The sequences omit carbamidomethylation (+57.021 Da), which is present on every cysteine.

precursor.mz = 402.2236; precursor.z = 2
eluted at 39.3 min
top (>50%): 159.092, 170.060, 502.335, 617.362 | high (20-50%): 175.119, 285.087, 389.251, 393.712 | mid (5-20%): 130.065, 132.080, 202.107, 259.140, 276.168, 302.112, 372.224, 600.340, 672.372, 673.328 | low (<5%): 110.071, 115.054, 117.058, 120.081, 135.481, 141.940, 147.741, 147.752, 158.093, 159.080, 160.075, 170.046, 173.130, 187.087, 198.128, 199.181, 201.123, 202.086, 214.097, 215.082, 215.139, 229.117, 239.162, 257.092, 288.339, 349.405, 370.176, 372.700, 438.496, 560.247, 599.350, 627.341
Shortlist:
* WDIITR (70%)
* WDLITR (25%)
These differ only by I and L, which have the same mass.
Peak assignments (best match): 158.093 [y1-17], 159.092 [immonium W], 175.119 [y1], 201.123 [DI-28 internal], 215.139 [IT internal], 229.117 [DI internal], 259.140 [y2-17], 276.168 [y2], 302.112 [b2], 372.224 [y3-17], 389.251 [y3], 393.712 [p-17^2+], 502.335 [y4], 599.350 [y5-18], 600.340 [y5-17], 617.362 [y5]

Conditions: This sample is of Homo sapiens origin. Proteins were cut into peptides with trypsin. For these spectra the fragmentation method was HCD.